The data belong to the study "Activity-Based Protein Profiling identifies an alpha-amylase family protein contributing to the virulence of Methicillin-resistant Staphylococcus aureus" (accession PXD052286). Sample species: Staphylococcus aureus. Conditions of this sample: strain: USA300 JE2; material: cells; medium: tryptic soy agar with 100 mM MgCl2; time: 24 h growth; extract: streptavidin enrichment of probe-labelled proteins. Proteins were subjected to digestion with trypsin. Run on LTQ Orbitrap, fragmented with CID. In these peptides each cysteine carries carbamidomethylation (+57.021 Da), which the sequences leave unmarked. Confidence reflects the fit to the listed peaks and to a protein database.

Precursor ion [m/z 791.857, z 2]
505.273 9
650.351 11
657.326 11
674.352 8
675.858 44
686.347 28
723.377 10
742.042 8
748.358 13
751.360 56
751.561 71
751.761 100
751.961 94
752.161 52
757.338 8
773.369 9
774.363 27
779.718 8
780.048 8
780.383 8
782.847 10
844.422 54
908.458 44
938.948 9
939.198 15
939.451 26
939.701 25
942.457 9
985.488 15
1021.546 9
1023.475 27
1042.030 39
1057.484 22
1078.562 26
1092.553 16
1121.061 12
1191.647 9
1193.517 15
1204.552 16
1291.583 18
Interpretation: GYASFDYEFIENK
Match confidence: 90%
Other possibilities: none close
Modifications: none
Matched intensity: 10%
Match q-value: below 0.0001
Source protein: Elongation factor 4 (lepA, P65271)
Observed mass: 1581.699 Da
Residues whose order the peaks leave open: G1-A3, Y7-E8, F9-I10, E11-K13
Fragment annotation: 650.35 -> y5, 942.46 -> y7, 1057.48 -> y8, 1204.55 -> y9, 1291.58 -> y10, 1193.52 -> b10, 782.85 -> precursor-H2O++